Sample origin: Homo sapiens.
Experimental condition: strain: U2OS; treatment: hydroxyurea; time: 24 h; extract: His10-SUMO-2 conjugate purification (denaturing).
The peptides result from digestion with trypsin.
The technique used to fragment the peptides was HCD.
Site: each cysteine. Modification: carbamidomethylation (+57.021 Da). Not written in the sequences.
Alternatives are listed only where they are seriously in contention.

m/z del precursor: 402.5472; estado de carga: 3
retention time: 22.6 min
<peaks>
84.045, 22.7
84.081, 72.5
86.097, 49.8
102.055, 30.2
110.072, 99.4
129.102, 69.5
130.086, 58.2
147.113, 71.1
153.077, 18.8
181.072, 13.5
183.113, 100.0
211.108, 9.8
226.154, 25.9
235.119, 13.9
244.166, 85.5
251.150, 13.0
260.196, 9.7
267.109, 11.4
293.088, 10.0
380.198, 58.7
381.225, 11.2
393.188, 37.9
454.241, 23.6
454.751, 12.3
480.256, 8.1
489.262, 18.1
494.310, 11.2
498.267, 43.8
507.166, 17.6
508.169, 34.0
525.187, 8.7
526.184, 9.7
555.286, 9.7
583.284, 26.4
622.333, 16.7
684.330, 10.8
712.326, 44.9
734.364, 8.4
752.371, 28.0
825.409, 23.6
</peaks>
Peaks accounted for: {"147.11": "y1", "244.17": "y2", "381.23": "y3", "494.31": "y4", "454.75": "y7(2+)", "498.27": "y8(2+)", "211.11": "b2", "454.24": "b4", "583.28": "b5", "712.33": "b6", "825.41": "b7", "129.10": "y1-H2O", "130.09": "y1-NH3", "226.15": "y2-H2O", "489.26": "y8-H2O(2+)", "84.05": "a1", "183.11": "a2", "555.29": "a5", "684.33": "a6", "235.12": "int. HP", "251.15": "int. IH", "84.08": "imm(K-NH3)", "86.10": "imm(L/I)", "102.06": "imm(E)", "110.07": "imm(H)"}
Suggested sequence: (pyro)-QVSREEIHPK
Confidence in the match: secure
Calculated monoisotopic mass: 1204.6200 Da
Error: -0.2 ppm
Cleavages seen: 8 of 9
Species: Homo sapiens
Order taken from the database: Q1-V2